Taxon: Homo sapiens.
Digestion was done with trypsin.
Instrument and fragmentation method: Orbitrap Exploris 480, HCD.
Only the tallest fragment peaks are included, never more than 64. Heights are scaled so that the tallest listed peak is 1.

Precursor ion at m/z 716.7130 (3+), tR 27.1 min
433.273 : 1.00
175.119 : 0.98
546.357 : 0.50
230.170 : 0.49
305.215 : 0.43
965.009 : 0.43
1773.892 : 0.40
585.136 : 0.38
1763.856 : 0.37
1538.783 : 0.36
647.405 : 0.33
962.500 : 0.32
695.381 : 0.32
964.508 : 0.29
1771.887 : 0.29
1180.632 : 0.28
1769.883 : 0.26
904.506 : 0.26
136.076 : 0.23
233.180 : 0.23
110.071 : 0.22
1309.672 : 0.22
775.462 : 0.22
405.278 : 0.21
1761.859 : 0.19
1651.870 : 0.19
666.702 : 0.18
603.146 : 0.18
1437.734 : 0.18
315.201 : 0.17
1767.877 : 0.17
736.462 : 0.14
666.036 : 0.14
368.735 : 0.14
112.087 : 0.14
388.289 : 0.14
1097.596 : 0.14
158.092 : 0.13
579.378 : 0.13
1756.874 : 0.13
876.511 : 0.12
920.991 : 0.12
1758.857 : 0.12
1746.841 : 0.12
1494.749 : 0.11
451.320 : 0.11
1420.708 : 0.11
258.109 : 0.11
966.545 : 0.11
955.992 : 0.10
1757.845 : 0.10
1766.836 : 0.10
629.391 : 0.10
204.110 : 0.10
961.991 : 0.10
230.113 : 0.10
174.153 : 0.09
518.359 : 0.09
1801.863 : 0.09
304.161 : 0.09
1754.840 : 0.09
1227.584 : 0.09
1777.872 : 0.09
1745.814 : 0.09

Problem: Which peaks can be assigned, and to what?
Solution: 175.119: y1 +R | 304.161: y2 +E | 736.462: y3 +K(+304.21) | 368.735: y3^2 | 966.545: y5 +TE | 1097.596: y6 +M | 433.273: b1 +(+304.21)-Q | 546.357: b2 +L | 647.405: b3 +T | 775.462: b4 +Q | 904.506: b5 +E | 158.092: y1-NH3 | 1180.632: y7-CH4SO | 1309.672: y8-CH4SO | 1437.734: y9-CH4SO | 1538.783: y10-CH4SO | 1651.870: y11-CH4SO | 629.391: b3-H2O | 405.278: a1 | 518.359: a2 | 876.511: a5 | 695.381: precursor-CH4SO^3 | 112.087: immonium R-NH3 | 305.215: tag ion

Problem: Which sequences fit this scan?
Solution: (+304.21)-QLTQEM(+15.99)MTEK(+304.21)ER
Est. probability: 95%

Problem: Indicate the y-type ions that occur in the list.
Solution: y1, y2, y3, y5 and y6.

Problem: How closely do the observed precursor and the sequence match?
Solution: That is an error of -1.9 ppm, since the calculated m/z is 716.7143.

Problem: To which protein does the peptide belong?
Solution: Kinectin (KTN1, Q86UP2), residues 357 to 368.